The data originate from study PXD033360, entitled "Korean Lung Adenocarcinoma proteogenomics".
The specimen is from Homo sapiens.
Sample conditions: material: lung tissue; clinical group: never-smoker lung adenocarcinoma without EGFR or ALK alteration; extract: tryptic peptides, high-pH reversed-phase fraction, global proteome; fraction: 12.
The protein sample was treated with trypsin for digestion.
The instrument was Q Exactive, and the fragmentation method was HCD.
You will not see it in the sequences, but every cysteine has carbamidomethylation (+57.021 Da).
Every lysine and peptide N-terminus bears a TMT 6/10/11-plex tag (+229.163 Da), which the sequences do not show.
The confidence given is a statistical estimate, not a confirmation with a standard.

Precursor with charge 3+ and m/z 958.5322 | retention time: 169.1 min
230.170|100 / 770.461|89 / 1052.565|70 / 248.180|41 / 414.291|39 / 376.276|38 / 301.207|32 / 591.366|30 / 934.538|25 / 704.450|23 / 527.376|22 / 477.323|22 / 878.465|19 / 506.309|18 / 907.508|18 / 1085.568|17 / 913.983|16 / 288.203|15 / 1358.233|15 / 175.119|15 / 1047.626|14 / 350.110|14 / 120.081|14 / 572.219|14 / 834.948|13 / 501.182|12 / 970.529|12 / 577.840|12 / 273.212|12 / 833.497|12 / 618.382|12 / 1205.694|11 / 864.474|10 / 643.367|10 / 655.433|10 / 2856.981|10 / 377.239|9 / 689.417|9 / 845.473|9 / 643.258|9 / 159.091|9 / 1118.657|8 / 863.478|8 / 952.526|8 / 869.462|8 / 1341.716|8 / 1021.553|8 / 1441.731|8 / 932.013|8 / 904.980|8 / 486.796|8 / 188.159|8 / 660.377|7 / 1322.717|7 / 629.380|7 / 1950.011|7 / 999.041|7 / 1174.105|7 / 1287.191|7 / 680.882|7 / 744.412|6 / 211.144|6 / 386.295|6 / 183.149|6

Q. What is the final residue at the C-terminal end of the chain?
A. Lysine (K)

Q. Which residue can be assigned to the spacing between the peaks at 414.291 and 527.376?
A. Here the gap is 113.085, a match for leucine or isoleucine (L/I) with its residue mass of 113.084.

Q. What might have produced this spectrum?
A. ALIQDIRDCSGPLSALTELNTK
Chance of being right: 99%

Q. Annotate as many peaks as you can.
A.
183.15,internal PL-CO
211.14,internal PL
230.17,intact tag
273.21,a1+
301.21,b1+
376.28,y1+
386.30,a2+
414.29,b2+
477.32,y2+
527.38,b3+
577.84,b8++
591.37,y3+
655.43,b4+
704.45,y4+
770.46,b5+
833.50,y5+
834.95,b13++
869.46,b14-H2O++
878.47,b14++
904.98,b15-H2O++
913.98,b15++
934.54,y6+
952.53,precursor-H2O+++
970.53,b16++
1047.63,y7+
1052.57,y17++
1085.57,b18++
1118.66,y8+
1174.11,y19++
1205.69,y9+
1287.19,y21++
1441.73,b11-NH3+